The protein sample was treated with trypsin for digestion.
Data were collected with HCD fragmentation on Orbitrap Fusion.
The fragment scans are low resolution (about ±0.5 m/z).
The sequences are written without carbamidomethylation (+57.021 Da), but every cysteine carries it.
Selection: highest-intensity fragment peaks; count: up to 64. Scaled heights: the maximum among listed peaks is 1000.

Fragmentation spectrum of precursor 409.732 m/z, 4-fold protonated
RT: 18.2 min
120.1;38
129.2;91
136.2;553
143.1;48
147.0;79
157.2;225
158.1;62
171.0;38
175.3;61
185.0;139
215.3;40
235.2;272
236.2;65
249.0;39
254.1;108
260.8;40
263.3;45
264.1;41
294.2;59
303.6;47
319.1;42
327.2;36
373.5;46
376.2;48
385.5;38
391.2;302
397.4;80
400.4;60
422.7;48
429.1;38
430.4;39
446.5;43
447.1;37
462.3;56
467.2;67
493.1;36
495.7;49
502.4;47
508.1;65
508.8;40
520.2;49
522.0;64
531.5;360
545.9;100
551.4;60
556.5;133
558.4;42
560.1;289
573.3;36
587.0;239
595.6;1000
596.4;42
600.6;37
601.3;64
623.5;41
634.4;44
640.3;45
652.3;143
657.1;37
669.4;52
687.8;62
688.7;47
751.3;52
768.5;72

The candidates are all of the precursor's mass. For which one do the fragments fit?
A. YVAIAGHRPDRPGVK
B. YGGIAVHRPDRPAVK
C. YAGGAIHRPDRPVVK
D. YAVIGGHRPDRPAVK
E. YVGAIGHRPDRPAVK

A (YVAIAGHRPDRPGVK). b and y ions matched: 15 for A, 4 for B, 4 for C, 7 for D and 5 for E.

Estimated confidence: 99%
Assignments:
129.2 y1-H2O+
136.2 immonium Y
235.2 a2+
263.3 b2+
400.4 y4+
531.5 y9++
556.5 y5+
560.1 y10++
595.6 y11++
652.3 y12++
768.5 y7+